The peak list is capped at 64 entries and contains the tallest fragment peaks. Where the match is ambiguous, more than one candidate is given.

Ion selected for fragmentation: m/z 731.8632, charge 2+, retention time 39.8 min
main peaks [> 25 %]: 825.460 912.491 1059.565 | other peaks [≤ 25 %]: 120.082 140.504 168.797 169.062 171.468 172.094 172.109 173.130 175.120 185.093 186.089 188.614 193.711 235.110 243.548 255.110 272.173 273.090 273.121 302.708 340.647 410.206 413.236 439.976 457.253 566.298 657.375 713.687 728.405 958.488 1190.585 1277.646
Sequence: GQSMFSPASIGQPR [near certain, 99%]
PTMs: none
Elemental formula: C62H99N19O20S
Theoretical neutral mass: 1461.7034 Da
Error: +5.7 ppm
Matched intensity: 85%
Protein: Nucleoporin NUP35 (NUP35, Q8NFH5)
Protein positions: 133-146
Taxon: Homo sapiens
Measured neutral mass: 1461.712 Da
Stretches of unproven order: G1-Q2, S9-I10, G11-Q12
Peak labels: 120.08 immonium F, 169.06 b2-NH3, 175.12 y1, 185.09 internal-SP, 186.09 b2, 235.11 internal-FS, 255.11 b3-H2O, 272.17 y2, 273.12 b3, 413.24 y8++, 457.25 y4, 657.38 y6, 728.41 y7, 825.46 y8, 912.49 y9, 1059.57 y10, 1277.65 y12

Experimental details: The material is from Homo sapiens. Precursor fragmentation: HCD.